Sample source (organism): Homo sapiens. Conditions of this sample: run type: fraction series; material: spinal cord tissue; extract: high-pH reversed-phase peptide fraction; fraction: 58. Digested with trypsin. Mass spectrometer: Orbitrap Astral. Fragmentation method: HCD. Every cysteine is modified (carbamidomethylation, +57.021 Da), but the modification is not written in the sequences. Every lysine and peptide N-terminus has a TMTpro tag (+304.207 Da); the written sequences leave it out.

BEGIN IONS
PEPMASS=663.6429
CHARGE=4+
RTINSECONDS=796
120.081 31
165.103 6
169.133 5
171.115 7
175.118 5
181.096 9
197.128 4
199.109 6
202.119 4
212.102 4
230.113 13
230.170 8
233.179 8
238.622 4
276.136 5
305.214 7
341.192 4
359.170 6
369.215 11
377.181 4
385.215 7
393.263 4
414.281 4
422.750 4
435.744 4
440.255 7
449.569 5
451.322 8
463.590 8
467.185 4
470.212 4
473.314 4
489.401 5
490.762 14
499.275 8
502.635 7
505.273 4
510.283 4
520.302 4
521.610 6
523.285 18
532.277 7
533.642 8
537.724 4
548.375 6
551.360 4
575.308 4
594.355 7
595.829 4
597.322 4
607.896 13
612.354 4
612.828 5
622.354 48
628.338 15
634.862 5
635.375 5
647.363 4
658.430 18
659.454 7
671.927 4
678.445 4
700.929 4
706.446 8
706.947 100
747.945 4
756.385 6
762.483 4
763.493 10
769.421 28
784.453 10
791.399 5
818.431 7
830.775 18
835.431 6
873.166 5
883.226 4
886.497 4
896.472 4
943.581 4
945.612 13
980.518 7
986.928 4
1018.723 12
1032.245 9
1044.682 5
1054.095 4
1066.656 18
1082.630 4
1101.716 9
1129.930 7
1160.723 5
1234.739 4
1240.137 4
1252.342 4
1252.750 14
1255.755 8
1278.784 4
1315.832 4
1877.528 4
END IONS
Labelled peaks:
m/z 120.081: imm. F
m/z 175.118: y1
m/z 305.214: tag ion
m/z 359.170: int FQT-18
m/z 377.181: int FQT
m/z 473.314: y6^2
m/z 505.273: b2-18
m/z 523.285: b2
m/z 551.360: y8^2
m/z 594.355: a3
m/z 607.896: y9^2
m/z 622.354: b3
m/z 706.947: y11^2
m/z 763.493: y12^2
m/z 769.421: b4
m/z 945.612: y6
m/z 980.518: b6-18
m/z 1044.682: y7
m/z 1315.832: y10
Candidate sequences:
- MSVFQTQLPTLGVGALKPR, almost certain, 99%
Modifications: only the fixed ones
Chemical formula: C108[13C]14H205N27[15N]4O31S
Monoisotopic mass: 2650.5490 Da
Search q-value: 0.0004
Protein: Protein transport protein Sec24A (SEC24A, O95486)
Protein positions: 634-652
Species: Homo sapiens
Order not shown by the fragments: M1-S2, Q5-Q7, G14-P18